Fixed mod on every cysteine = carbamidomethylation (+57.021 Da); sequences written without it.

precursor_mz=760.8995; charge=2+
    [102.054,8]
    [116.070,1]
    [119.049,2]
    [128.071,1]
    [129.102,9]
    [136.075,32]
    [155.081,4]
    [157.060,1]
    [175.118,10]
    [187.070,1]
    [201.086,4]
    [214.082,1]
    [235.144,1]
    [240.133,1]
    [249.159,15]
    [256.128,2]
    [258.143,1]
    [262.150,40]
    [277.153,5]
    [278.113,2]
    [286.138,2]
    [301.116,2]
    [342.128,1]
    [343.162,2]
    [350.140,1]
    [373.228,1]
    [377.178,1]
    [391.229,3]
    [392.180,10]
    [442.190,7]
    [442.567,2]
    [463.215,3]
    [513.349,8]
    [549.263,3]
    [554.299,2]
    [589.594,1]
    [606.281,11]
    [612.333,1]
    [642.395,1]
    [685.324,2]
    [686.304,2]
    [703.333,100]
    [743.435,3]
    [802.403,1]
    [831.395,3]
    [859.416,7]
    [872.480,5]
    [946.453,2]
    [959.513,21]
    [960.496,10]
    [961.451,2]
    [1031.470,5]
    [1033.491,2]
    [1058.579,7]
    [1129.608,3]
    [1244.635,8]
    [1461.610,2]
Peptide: YLDAVSETEPIKR (confidence 99%)
Mods: none; Monoisotopic mass: 1519.7882 Da; Matched intensity: 37%; Cleavages seen: 9 of 12; Source protein: Flagellum-specific ATP synthase (HMPREF9195_02251, A0AA87TFL1); Position in protein: 8-20; Neutral mass: 1519.784 Da
Interpreted peaks: imm E 102.054 | imm Y 136.075 | y_1 175.118 | AVS-18 internal 240.133 | a_2 249.159 | AVS internal 258.143 | b_2 277.153 | DAV internal 286.138 | b_3 392.180 | b_4 463.215 | y_4 513.349 | y_5 642.395 | y_6 743.435 | y_7 872.480 | y_8 959.513 | y_9 1058.579 | y_10 1129.608 | y_11 1244.635

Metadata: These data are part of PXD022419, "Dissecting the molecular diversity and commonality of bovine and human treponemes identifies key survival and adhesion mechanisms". Recorded for this sample: material: cell pellet. Enzyme: trypsin. Spectra were acquired on Q Exactive.